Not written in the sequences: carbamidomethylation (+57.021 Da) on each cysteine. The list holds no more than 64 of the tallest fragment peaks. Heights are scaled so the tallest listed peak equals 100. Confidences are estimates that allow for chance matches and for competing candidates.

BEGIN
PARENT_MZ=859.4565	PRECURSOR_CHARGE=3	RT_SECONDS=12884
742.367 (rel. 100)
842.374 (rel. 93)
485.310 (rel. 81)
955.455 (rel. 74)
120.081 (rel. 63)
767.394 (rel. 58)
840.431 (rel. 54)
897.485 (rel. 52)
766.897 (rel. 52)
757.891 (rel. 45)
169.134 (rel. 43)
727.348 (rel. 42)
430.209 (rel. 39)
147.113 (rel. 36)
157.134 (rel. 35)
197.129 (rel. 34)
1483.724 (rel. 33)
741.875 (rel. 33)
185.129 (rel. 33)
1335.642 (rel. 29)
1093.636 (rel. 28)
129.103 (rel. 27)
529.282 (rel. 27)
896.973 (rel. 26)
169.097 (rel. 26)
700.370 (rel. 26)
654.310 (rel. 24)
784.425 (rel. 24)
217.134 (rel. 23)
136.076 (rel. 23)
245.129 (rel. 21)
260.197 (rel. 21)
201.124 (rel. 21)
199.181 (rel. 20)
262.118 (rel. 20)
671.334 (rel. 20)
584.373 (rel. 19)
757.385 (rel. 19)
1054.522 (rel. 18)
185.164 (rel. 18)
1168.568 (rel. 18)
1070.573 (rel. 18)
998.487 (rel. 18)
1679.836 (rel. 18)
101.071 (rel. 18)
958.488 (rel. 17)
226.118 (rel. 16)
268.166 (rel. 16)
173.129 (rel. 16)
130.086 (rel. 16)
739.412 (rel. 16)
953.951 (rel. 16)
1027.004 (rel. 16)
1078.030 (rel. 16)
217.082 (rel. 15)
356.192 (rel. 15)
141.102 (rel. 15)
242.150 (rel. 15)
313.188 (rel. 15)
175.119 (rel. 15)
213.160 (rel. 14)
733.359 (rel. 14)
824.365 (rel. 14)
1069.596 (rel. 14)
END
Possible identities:
1. LAGNSEVILPVPAFNVIN[Deamidated]GGSHAGNK	99%
Elemental formula: C114H182N32O36
Monoisotopic mass: 2575.3395 Da
Explained intensity: 61%
Cleavages seen: 13 of 25
Protein's organism: Homo sapiens
Precursor neutral mass: 2575.348 Da
Peak labels:
| m/z | ion |
|---|---|
| 147.113 | y1 |
| 727.348 | y8 |
| 842.374 | y9 |
| 955.455 | y10 |
| 1054.522 | y11 |
| 1168.568 | y12 |
| 1483.724 | y15 |
| 742.367 | y15++ |
| 1679.836 | y17 |
| 840.431 | y17++ |
| 896.973 | y18++ |
| 185.129 | b2 |
| 242.150 | b3 |
| 356.192 | b4 |
| 671.334 | b7 |
| 784.425 | b8 |
| 1093.636 | b11 |
| 129.103 | y1-H2O |
| 130.086 | y1-NH3 |
| 824.365 | y9-H2O |
| 733.359 | y15-H2O++ |
| 654.310 | b7-NH3 |
| 767.394 | b8-NH3 |
| 157.134 | a2 |
| 141.102 | int(PA-CO) |
| 169.097 | int(PA) |
| 169.134 | int(PV-CO) |
| 185.164 | int(VI-CO) |
| 197.129 | int(PV) |
| 213.160 | int(VI) |
| 217.082 | int(SE) |
| 262.118 | int(FN) |
| 268.166 | int(VPA) |
| 430.209 | int(PAFN) |
| 120.081 | imm F |

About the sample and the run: The material is from Homo sapiens. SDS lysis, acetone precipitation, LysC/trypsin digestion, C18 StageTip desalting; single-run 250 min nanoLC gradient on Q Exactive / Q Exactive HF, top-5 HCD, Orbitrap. Recorded for this sample: material: cell line; strain: OVISE. Precursor fragmentation: HCD.